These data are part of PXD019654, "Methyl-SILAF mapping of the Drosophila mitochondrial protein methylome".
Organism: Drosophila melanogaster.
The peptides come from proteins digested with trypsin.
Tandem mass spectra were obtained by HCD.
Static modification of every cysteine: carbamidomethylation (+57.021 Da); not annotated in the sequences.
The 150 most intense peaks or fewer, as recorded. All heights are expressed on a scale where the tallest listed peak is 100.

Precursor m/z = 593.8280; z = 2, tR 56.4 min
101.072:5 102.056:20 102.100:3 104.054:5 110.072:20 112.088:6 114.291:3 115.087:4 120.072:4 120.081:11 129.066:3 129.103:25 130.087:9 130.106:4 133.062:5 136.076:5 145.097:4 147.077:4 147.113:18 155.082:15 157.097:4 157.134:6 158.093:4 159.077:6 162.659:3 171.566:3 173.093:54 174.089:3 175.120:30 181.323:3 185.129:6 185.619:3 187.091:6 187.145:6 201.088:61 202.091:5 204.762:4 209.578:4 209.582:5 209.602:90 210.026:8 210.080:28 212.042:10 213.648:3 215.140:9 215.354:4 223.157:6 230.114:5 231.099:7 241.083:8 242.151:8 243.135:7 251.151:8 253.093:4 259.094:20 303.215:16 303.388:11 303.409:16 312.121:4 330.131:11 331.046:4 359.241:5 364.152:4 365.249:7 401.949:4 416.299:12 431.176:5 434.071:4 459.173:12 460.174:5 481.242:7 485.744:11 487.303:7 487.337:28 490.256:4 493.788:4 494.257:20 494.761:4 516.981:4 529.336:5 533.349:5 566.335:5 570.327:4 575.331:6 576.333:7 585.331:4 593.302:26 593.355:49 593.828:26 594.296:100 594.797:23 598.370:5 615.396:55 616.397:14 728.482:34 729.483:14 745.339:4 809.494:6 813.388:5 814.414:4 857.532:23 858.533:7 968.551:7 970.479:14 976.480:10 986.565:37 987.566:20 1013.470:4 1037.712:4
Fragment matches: b2 201.088, y5 615.396, a2 173.093, y8 986.565, y6 728.482, y4 487.337, precursor++ 593.828, y1-H2O 129.103, y8 isotope 987.566, imm. E 102.056, y1 147.113, y2 303.215, y5 isotope 616.397, y6 isotope 729.483, b4 459.173, y3 416.299, b3 330.131, y1-NH3 130.087, y8-H2O 968.551, imm. R-NH3 112.088, y5-NH3 598.370, b4 isotope 460.174, imm. Q 101.072, b2 isotope 202.091, a4 431.176, b3-H2O 312.121, y1-H2O isotope 130.106, y8++ 493.788
Potential peptides:
1. AEEEIQAIRK (99%)
Modifications: none; Elemental formula: C50H87N15O18; Calculated mass: 1185.6354 Da; Precursor error: +5.1 ppm; Matched intensity: 38%; Source protein: von Willebrand factor A domain-containing protein 8 (c12.2, M9PHH0); Location: 1022-1031; Species: Drosophila melanogaster; Precursor neutral mass: 1185.641 Da